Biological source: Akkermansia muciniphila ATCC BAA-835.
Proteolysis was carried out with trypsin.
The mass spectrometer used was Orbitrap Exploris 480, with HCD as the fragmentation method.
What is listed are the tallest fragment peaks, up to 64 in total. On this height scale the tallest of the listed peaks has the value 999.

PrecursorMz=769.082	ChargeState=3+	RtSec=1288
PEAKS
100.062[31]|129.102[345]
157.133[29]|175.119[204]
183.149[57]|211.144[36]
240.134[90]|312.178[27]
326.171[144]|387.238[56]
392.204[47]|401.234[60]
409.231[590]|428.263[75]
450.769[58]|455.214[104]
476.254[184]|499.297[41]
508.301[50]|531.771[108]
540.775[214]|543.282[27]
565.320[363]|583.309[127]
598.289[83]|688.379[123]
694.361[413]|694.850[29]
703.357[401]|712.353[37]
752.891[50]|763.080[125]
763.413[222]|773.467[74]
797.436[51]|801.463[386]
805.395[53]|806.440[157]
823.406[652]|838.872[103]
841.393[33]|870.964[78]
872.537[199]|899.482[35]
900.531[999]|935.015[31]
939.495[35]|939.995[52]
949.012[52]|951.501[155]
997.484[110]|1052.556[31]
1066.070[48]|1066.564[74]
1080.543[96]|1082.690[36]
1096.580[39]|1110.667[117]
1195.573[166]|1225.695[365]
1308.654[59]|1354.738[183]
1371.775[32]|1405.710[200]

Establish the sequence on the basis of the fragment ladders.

Given a precursor m/z of 769.082 and a charge of 3+, the neutral mass equals 2304.224 Da.

y series from the C-terminal end, starting value H2O + H+ (19.018):
y1 175.119: +156.101 = R
y2 312.178: +137.059 = H
y3 409.231: +97.053 = P
y4 508.301: +99.070 = V
y5 565.320: +57.019 = G
y6 694.361: +129.041 = E
y7 823.406: +129.045 = E
y8 951.501: +128.095 = K
y9 1080.543: +129.042 = E
y10 1195.573: +115.030 = D
y11 1308.654: +113.081 = L/I
y12 1405.710: +97.056 = P
Interval from the last y ion to the full peptide (MH+): 899.52 = a gap, not read here

For the b series, read from the N-terminus and start from a proton (1.007):
b? 428.263: +427.256 = a gap, not read here
b? 688.379: +260.116 = a gap consistent with L/I + M(+15.99), or P + Y
b? 801.463: +113.084 = L/I
b? 900.531: +99.068 = V
b? 1110.667: +210.136 = a gap consistent with L/I + P
b? 1225.695: +115.028 = D
b? 1354.738: +129.043 = E

Reading, N- to C-terminus: [gap 427.256][gap 260.116]LVPLDEKEEGVPHR (unresolved stretches are given as masses). Read L as L or I.

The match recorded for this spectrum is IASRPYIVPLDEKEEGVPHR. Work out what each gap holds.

The gap of 427.256 is IASR, calculated 427.254.
The gap of 260.116 is PY, calculated 260.116.
Total: 2304.223 Da calculated, 2304.224 Da from the precursor.

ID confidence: 99%
Ion assignments:
y1	175.119
y2	312.178
y3	409.231
y4	508.301
y5	565.320
y6	694.361
y7	823.406
y8	951.501
y8++	476.254
y9	1080.543
y9++	540.775
y10	1195.573
y10++	598.289
y11	1308.654
y12	1405.710
y12++	703.357
y13++	752.891
y16++	939.495
y19++	1096.580
b4	428.263
b6	688.379
b7	801.463
b7++	401.234
b8	900.531
b8++	450.769
b9++	499.297
b10	1110.667
b11	1225.695
b12	1354.738
b14++	806.440
b15++	870.964
b16++	899.482
b17++	949.012
b19++	1066.070
y3-NH3	392.204
y7-H2O	805.395
y9-H2O++	531.771
y12-NH3++	694.850
b14-H2O++	797.436
b17-H2O++	939.995
a2	157.133
a7	773.467
a8	872.537
p-H2O+++	763.080
p-NH3+++	763.413
internal PL-CO	183.149
internal PL	211.144
internal PLD	326.171
internal PLDE	455.214
internal PLDEK	583.309
internal PLDEKE	712.353
b19++ iso1	1066.564